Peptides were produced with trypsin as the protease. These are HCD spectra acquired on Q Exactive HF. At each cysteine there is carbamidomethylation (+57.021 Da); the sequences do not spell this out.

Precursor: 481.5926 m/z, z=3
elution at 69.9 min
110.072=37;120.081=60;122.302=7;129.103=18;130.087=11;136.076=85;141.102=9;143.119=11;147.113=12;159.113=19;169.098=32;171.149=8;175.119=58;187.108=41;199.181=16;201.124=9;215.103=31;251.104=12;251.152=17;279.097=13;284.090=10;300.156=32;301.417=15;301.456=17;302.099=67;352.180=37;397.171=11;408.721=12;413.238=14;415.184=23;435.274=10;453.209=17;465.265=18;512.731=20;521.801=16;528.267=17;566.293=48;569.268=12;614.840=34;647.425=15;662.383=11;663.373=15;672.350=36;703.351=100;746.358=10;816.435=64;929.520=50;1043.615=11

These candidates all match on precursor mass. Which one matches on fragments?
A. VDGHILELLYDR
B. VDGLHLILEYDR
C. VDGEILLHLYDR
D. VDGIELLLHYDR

VDGEILLHLYDR, candidate C. The number of matched b and y ions is 6 for A, 5 for B, 13 for C and 11 for D.

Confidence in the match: 0.99
Ions assigned: 175.12 -> y1; 453.21 -> y3; 566.29 -> y4; 703.35 -> y5; 352.18 -> y5++; 816.44 -> y6; 408.72 -> y6++; 929.52 -> y7; 465.27 -> y7++; 521.80 -> y8++; 614.84 -> y10++; 672.35 -> y11++; 215.10 -> b2; 187.11 -> a2; 251.10 -> internal YD-CO; 251.15 -> internal LH; 279.10 -> internal YD; 284.09 -> internal DGE-H2O; 300.16 -> internal GEI; 302.10 -> internal DGE; 413.24 -> internal GEIL; 415.18 -> internal DGEI; 110.07 -> imm. H; 136.08 -> imm. Y